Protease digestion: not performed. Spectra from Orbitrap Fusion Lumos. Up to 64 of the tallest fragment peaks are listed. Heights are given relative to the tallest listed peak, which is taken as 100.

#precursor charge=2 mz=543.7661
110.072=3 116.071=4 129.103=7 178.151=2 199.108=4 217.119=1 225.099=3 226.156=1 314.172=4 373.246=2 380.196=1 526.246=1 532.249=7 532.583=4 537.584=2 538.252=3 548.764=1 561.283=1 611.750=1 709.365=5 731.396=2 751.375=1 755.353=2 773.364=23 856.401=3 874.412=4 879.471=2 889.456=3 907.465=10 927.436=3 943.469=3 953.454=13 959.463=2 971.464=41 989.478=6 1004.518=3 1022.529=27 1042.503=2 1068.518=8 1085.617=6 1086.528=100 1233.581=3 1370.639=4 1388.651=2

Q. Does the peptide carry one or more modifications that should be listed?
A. Yes; oxidation on M3.

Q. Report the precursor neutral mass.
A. M = (m/z − 1.00728) × 2 = 1085.518 Da.

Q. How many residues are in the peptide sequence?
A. 9 residues.

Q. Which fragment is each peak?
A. y1 (116.07), y2-H2O (199.11), y2 (217.12), y3 (314.17), b4 (561.28), b6-CH4SO (709.37), b6-H2O (755.35), b6 (773.36), b8-CH4SO (907.47), a8 (943.47), b8-H2O (953.45), b8 (971.46), prec (1086.53)

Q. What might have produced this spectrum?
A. REM(ox)KPDPTP
ID confidence: almost certain, 99%